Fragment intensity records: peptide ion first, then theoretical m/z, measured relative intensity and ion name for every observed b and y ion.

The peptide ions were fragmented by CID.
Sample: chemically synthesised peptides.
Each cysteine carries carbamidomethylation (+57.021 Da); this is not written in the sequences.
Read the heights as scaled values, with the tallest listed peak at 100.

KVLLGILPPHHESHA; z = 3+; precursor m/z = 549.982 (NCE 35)
<peaks>
171.131 | 1 = b3++
222.098 | 1 = y4++
227.114 | 4 = y2+
228.171 | 6 = b2+
256.184 | 1 = b5++
290.627 | 3 = y5++
314.146 | 10 = y3+
341.255 | 5 = b3+
359.157 | 12 = y6++
369.268 | 8 = b7++
407.683 | 4 = y7++
417.794 | 4 = b8++
443.188 | 5 = y4+
454.339 | 15 = b4+
456.210 | 98 = y8++
466.321 | 1 = b9++
511.360 | 47 = b5+
512.752 | 15 = y9++
534.850 | 8 = b10++
569.294 | 5 = y10++
580.247 | 19 = y5+
597.804 | 38 = y11++
603.380 | 3 = b11++
624.444 | 21 = b6+
654.346 | 33 = y12++
667.901 | 11 = b12++
710.888 | 100 = y13++
711.417 | 100 = b13++
717.306 | 9 = y6+
737.528 | 45 = b7+
760.423 | 73 = y14++
779.946 | 7 = b14++
814.359 | 21 = y7+
834.581 | 1 = b8+
911.412 | 66 = y8+
931.634 | 1 = b9+
1024.496 | 10 = y9+
1068.693 | 1 = b10+
1137.580 | 1 = y10+
1194.601 | 1 = y11+
1205.752 | 1 = b11+
1307.686 | 1 = y12+
</peaks>

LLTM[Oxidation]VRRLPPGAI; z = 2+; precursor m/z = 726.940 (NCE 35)
<peaks>
227.175 | 1 = b2+
260.160 | 1 = y3+
328.223 | 7 = b3+
357.213 | 10 = y4+
362.229 | 1 = y7++
440.280 | 3 = y8++
443.768 | 4 = b7++
454.266 | 88 = y5+
489.814 | 5 = y9++
500.310 | 2 = b8++
563.332 | 2 = y10++
567.350 | 11 = y6+
574.327 | 2 = b5+
625.874 | 4 = b11++
661.392 | 15 = b12++
670.398 | 100 = y12++
723.451 | 1 = y7+
730.428 | 1 = b6+
879.552 | 1 = y8+
886.529 | 4 = b7+
978.621 | 1 = y9+
999.613 | 11 = b8+
1096.666 | 1 = b9+
1125.656 | 2 = y10+
1193.719 | 1 = b10+
1226.704 | 1 = y11+
1250.740 | 1 = b11+
1339.788 | 1 = y12+
</peaks>

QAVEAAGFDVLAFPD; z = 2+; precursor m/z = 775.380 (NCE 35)
<peaks>
231.098 | 33 = y2+
299.171 | 2 = b3+
378.166 | 25 = y3+
428.214 | 3 = b4+
449.203 | 6 = y4+
499.251 | 7 = b5+
562.287 | 10 = y5+
570.288 | 12 = b6+
627.310 | 9 = b7+
661.356 | 9 = y6+
776.383 | 5 = y7+
889.405 | 3 = b9+
923.451 | 3 = y8+
980.472 | 11 = y9+
988.473 | 12 = b10+
1051.510 | 6 = y10+
1101.557 | 13 = b11+
1122.547 | 2 = y11+
1172.595 | 33 = b12+
1251.589 | 4 = y12+
1319.663 | 100 = b13+
1350.658 | 1 = y13+
1421.695 | 1 = y14+
</peaks>

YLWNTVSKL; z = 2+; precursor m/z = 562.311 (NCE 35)
<peaks>
260.197 | 5 = y2+
277.155 | 24 = b2+
331.198 | 1 = y6++
347.229 | 10 = y3+
424.237 | 6 = y7++
446.297 | 6 = y4+
463.234 | 8 = b3+
480.779 | 1 = y8++
496.764 | 18 = b8++
547.345 | 9 = y5+
577.277 | 4 = b4+
661.388 | 27 = y6+
678.325 | 6 = b5+
777.393 | 18 = b6+
847.467 | 100 = y7+
864.425 | 10 = b7+
960.551 | 3 = y8+
992.520 | 15 = b8+
</peaks>

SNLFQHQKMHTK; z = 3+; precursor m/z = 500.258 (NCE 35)
<peaks>
147.113 | 1 = y1+
193.113 | 1 = y3++
202.082 | 20 = b2+
248.160 | 4 = y2+
315.166 | 7 = b3+
322.681 | 1 = y5++
364.180 | 1 = b6++
385.219 | 2 = y3+
386.710 | 3 = y6++
428.209 | 1 = b7++
455.240 | 10 = y7++
462.235 | 5 = b4+
516.260 | 4 = y4+
519.269 | 11 = y8++
557.777 | 2 = b9++
590.293 | 1 = b5+
592.803 | 79 = y9++
626.306 | 12 = b10++
644.355 | 2 = y5+
649.345 | 100 = y10++
676.830 | 7 = b11++
706.367 | 7 = y11++
727.352 | 2 = b6+
772.413 | 2 = y6+
855.411 | 1 = b7+
909.472 | 1 = y7+
983.506 | 1 = b8+
1037.531 | 1 = y8+
1297.683 | 1 = y10+
</peaks>

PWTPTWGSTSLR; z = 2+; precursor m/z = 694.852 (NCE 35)
<peaks>
284.139 | 25 = b2+
288.203 | 3 = y2+
375.235 | 1 = y3+
385.187 | 31 = b3+
403.711 | 1 = y7++
454.235 | 1 = y8++
476.283 | 2 = y4+
482.240 | 1 = b4+
502.762 | 5 = y9++
553.285 | 17 = y10++
563.315 | 3 = y5+
583.287 | 1 = b5+
620.336 | 14 = y6+
646.325 | 2 = y11++
769.367 | 4 = b6+
806.416 | 8 = y7+
826.388 | 1 = b7+
907.463 | 4 = y8+
913.420 | 1 = b8+
1004.516 | 100 = y9+
1014.468 | 1 = b9+
1101.500 | 1 = b10+
1105.564 | 47 = y10+
1214.584 | 1 = b11+
1291.643 | 2 = y11+
</peaks>